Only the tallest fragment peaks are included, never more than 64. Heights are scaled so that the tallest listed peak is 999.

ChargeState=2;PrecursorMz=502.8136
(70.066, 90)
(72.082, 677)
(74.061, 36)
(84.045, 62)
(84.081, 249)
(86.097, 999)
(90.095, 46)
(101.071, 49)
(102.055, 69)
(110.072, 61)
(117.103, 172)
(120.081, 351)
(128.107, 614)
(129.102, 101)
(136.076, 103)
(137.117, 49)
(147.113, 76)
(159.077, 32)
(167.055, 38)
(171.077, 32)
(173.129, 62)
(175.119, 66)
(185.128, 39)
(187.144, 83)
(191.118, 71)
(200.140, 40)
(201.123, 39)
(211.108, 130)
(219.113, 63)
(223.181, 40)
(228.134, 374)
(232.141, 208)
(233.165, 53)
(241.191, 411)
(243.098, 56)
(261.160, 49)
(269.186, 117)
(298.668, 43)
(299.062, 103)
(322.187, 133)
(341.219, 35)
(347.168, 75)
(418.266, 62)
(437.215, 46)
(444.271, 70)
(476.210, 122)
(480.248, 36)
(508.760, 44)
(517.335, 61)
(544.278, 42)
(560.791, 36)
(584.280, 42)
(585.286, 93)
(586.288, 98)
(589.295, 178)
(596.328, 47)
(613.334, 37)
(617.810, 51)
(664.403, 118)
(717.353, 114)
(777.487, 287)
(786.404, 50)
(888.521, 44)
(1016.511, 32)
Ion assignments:
147.113	y1+
418.266	y4+
517.335	y5+
664.403	y6+
777.487	y7+
228.134	b2+
341.219	b3+
129.102	y1-H2O+
201.123	y4-NH3++
888.521	y8-NH3+
444.271	y8-H2O++
211.108	b2-NH3+
200.140	a2+
159.077	SA internal
185.128	AL internal
233.165	LF-CO internal
261.160	LF internal
72.082	imm(V)
84.045	imm(Q-NH3)
84.081	imm(K-NH3)
86.097	imm(L/I)
101.071	imm(Q)
120.081	imm(F)
Possible sequences:
  VQLFVSALK, 0.98
Monoisotopic mass: 1003.6066 Da; Share of listed intensity explained: 51%

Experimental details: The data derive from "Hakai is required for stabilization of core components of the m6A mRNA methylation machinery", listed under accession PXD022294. Taxonomy: Drosophila melanogaster. Peptides were produced with trypsin as the protease. Fragmentation by HCD; spectra measured on Q Exactive Plus.